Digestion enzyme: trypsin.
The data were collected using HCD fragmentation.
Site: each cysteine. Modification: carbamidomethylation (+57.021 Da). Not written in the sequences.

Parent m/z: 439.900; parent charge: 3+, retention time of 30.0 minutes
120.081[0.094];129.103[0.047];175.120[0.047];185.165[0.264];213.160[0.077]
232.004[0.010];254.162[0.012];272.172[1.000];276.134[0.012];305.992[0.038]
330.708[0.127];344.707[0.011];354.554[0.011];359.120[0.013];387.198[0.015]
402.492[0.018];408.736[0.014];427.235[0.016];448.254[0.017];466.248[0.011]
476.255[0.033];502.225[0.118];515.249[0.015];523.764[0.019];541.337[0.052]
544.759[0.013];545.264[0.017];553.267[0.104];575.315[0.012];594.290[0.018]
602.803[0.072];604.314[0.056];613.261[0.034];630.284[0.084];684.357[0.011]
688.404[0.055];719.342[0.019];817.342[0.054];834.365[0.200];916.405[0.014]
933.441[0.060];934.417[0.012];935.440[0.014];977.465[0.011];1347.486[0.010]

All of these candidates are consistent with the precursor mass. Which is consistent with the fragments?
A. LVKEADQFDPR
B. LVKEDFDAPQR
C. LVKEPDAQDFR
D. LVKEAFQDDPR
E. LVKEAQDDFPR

Answer: D (LVKEAFQDDPR).

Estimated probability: 99%
Identified fragments: 175.120 (y1) | 272.172 (y2) | 387.198 (y3) | 502.225 (y4) | 630.284 (y5) | 553.267 (y9 2+) | 602.803 (y10 2+) | 213.160 (b2) | 541.337 (b5) | 688.404 (b6) | 344.707 (b6 2+) | 408.736 (b7 2+) | 466.248 (b8 2+) | 523.764 (b9 2+) | 254.162 (y2-H2O) | 613.261 (y5-NH3) | 544.759 (y9-NH3 2+) | 594.290 (y10-NH3 2+) | 515.249 (b9-NH3 2+) | 185.165 (a2) | 276.134 (int FQ) | 359.120 (int QDD) | 476.255 (int KEAF) | 120.081 (immonium F) | 545.264 (y9-NH3 2+ isotope)